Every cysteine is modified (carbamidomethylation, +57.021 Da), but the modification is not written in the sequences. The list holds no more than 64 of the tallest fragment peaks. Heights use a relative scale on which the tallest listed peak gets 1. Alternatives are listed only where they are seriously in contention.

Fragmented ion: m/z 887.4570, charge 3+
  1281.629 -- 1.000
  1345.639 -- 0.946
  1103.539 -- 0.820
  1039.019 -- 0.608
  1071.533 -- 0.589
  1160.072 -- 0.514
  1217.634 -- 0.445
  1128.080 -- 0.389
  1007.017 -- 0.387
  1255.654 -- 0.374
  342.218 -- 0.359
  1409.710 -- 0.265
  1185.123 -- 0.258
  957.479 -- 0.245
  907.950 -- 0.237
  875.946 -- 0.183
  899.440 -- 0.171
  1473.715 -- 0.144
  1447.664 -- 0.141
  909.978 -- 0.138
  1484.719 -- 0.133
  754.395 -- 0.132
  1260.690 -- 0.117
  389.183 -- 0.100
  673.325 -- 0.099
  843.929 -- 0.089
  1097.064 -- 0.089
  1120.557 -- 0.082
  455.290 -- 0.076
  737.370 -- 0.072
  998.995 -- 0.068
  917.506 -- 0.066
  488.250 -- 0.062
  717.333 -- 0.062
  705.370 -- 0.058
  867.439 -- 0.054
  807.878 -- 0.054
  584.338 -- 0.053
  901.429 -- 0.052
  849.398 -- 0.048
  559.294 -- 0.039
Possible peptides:
#1 DILLEYVQNVKPEFM[+15.9949]EM[+15.9949]FVKR (confidence 90%)
Precursor mass error: +3.8 ppm
Share of listed intensity explained: 70%
Backbone bonds with an ion: 8 of 20
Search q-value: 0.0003
Order not fixed by the main ion series: D1-L3, N9-V10, P12-R21
Annotated peaks: y10-CH4SO (1281.629) | y10 (1345.639) | y17^2+ (1103.539) | y16^2+ (1039.019) | b9-NH3 (1071.533) | y18^2+ (1160.072) | y18-CH4SO^2+ (1128.080) | y16-CH4SO^2+ (1007.017) | int. NVK (342.218) | y15^2+ (957.479) | y14^2+ (907.950) | y14-NH3^2+ (899.440) | y11 (1473.715) | y10^2+ (673.325) | y13^2+ (843.929) | b4 (455.290) | y11^2+ (737.370) | y11-CH4SO^2+ (705.370) | b5 (584.338)

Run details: Species: Arabidopsis thaliana. Conditions of this sample: material: rosette leaf, StrepTactin affinity eluate. The enzyme used for digestion was trypsin. The measurements were made on Q Exactive.